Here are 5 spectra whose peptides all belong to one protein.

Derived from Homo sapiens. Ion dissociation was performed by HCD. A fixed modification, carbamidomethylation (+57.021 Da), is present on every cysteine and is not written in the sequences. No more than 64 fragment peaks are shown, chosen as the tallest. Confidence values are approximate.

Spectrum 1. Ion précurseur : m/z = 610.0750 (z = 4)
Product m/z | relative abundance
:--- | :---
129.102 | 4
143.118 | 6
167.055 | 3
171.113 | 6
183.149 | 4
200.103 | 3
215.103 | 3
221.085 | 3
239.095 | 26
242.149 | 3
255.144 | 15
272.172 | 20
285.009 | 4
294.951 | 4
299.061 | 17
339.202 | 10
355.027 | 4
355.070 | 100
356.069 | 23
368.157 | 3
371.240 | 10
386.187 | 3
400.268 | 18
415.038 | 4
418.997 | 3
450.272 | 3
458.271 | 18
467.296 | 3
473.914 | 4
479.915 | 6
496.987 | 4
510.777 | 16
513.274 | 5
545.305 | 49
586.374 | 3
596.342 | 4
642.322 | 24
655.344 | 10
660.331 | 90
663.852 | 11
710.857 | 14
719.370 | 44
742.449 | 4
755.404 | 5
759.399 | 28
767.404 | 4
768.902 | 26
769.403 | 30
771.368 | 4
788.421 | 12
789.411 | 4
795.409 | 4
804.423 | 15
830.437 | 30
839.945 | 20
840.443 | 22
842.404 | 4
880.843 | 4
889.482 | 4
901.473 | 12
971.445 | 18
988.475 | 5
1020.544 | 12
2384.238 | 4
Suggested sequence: KQQQEEAEKPLQVAAVDSSVPR
Estimated confidence: 99%
Matched peaks: 143.118 internal-VA-CO, 171.113 internal-VA, 215.103 internal-VD, 242.149 internal-LQ, 255.144 y2-NH3, 272.172 y2, 339.202 internal-PLQ, 371.240 y3, 386.187 b6²⁺, 458.271 y4, 467.296 internal-KPLQ, 479.915 b12³⁺, 513.274 b4, 545.305 y5, 642.322 b5, 655.344 b11²⁺, 660.331 y6, 710.857 b12-NH3²⁺, 719.370 b12²⁺, 759.399 y7, 768.902 b13²⁺, 769.403 b13²⁺ M+1, 771.368 b6, 795.409 b14-H2O²⁺, 804.423 b14²⁺, 830.437 y8, 839.945 b15²⁺, 840.443 b15²⁺ M+1, 842.404 b7, 889.482 b16²⁺, 901.473 y9, 971.445 b8

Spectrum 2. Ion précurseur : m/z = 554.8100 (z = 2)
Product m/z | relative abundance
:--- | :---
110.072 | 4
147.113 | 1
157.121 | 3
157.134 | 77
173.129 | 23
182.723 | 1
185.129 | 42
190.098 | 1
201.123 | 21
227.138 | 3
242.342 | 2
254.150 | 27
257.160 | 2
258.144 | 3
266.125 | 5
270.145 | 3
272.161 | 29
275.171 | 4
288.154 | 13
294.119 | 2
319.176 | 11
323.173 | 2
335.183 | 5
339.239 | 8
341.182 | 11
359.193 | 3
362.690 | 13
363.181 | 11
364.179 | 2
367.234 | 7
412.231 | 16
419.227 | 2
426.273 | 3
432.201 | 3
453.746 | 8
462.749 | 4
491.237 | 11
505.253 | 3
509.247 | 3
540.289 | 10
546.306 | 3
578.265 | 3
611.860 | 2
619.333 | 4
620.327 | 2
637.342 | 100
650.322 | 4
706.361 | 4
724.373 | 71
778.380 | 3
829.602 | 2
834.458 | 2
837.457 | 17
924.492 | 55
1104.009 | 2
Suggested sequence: ALSLSPGAHQK
Estimated confidence: 99%
Matched peaks: 110.072 immonium H, 147.113 y1, 157.134 a2, 173.129 internal-LS-CO, 185.129 b2, 201.123 internal-LS, 254.150 b3-H2O, 257.160 y2-H2O, 258.144 y2-NH3, 266.125 internal-HQ, 270.145 internal-SLS-H2O, 272.161 b3, 275.171 y2, 288.154 internal-SLS, 319.176 y6²⁺, 362.690 y7²⁺, 363.181 internal-PGAH, 367.234 b4-H2O, 412.231 y3, 453.746 y9-H2O²⁺, 462.749 y9²⁺, 491.237 internal-PGAHQ, 540.289 y5, 637.342 y6, 706.361 y7-H2O, 724.373 y7, 837.457 y8, 924.492 y9

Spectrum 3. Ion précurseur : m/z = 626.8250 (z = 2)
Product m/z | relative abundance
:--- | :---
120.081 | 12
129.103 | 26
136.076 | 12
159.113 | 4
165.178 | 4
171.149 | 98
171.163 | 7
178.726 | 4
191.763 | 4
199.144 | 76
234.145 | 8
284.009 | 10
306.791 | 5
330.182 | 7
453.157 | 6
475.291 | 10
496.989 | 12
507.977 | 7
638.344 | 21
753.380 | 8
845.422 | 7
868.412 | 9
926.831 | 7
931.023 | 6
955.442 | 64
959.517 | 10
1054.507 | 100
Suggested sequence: VVVSDDYLQSK
Estimated confidence: 99%
Matched peaks: 129.103 y1-H2O, 136.076 immonium Y, 171.149 a2, 199.144 b2, 234.145 y2, 475.291 y4, 638.344 y5, 753.380 y6, 868.412 y7, 955.442 y8, 1054.507 y9

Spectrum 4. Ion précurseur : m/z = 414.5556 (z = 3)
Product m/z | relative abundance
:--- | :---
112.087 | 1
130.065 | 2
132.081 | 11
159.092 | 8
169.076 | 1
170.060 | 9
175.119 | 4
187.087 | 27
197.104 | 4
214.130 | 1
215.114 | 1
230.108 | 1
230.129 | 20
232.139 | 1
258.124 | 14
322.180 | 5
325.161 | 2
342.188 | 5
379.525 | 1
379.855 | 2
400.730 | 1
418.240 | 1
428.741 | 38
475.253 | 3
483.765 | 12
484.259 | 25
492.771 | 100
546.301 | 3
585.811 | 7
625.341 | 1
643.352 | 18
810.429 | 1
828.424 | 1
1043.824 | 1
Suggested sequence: AWQGRPGASVGR
Estimated confidence: 99%
Matched peaks: 112.087 immonium R-NH3, 159.092 immonium W, 175.119 y1, 214.130 y2-H2O, 215.114 y2-NH3, 230.129 a2, 232.139 y2, 258.124 b2, 322.180 y7²⁺, 342.188 internal-QGR, 418.240 y4, 428.741 y9²⁺, 483.765 y10-H2O²⁺, 484.259 y10-NH3²⁺, 492.771 y10²⁺, 546.301 y6, 585.811 y11²⁺, 625.341 y7-H2O, 643.352 y7

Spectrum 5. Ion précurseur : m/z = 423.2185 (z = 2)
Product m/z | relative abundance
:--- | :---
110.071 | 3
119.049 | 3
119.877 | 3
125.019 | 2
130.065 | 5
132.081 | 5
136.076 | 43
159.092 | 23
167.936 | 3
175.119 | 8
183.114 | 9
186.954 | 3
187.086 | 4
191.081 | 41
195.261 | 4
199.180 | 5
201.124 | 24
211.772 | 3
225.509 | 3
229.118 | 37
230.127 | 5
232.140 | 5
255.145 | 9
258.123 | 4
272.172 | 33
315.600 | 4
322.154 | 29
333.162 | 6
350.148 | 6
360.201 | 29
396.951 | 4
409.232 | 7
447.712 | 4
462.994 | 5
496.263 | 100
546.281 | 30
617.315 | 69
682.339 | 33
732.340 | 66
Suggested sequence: LDAWQGR
Estimated confidence: 99%
Matched peaks: 159.092 immonium W, 175.119 y1, 201.124 a2, 229.118 b2, 230.127 internal-AW-CO, 232.140 y2, 258.123 internal-AW, 360.201 y3, 546.281 y4, 617.315 y5, 732.340 y6

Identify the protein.
Myeloid differentiation primary response protein MyD88 (MYD88, Q99836).

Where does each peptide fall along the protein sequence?
LDAWQGR (75-81), AWQGRPGASVGR (77-88), KQQQEEAEKPLQVAAVDSSVPR (119-140), VVVSDDYLQSK (221-231), ALSLSPGAHQK (240-250).

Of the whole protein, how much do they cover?
Sequence coverage is 20% (58 of 296 residues).